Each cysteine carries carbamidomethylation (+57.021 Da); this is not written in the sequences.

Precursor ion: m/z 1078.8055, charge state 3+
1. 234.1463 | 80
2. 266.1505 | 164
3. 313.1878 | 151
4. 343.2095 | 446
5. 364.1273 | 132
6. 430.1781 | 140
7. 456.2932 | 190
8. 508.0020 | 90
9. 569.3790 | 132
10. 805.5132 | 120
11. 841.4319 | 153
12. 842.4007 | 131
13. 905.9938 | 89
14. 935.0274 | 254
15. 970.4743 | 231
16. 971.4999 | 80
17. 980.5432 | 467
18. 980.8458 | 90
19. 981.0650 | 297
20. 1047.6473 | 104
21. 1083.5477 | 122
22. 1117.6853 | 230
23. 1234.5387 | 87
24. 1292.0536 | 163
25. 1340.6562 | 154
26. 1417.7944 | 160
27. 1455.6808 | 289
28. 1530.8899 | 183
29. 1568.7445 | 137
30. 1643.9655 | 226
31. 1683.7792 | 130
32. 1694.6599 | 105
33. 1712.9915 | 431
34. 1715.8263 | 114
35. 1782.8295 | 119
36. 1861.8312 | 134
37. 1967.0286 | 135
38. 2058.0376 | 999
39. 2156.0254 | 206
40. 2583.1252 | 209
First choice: AALGLQDS(+79.97)DDEDAAVDIDEQIESMFNSKK
Assignment confidence: good, 90%
Other contenders: -
Molecular formula: C131H209N34O57PS
Mass error: -0.4 ppm
Explained intensity: 26%
Bond coverage: 9 of 28
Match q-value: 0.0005
Source protein: Probable ATP-dependent RNA helicase DDX46 (DDX46, Q7L014)
Organism: Homo sapiens
Peaks accounted for:
- b4+, 313.1878
- y7+, 841.4319
- y14++, 842.4007
- y8+, 970.4743
- y9+, 1083.5477
- y22-H3PO4++, 1234.5387
- y23-H3PO4++, 1292.0536
- y11+, 1340.6562
- y12+, 1455.6808
- y13+, 1568.7445
- y14+, 1683.7792
- y15+, 1782.8295
- y23-H3PO4+, 2583.1252

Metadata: The specimen is from Homo sapiens. Proteins were digested with trypsin. The mass spectrometer used for acquisition was Q Exactive HF-X. Where isotope peaks gave a fragment's charge, it was converted to its singly charged m/z.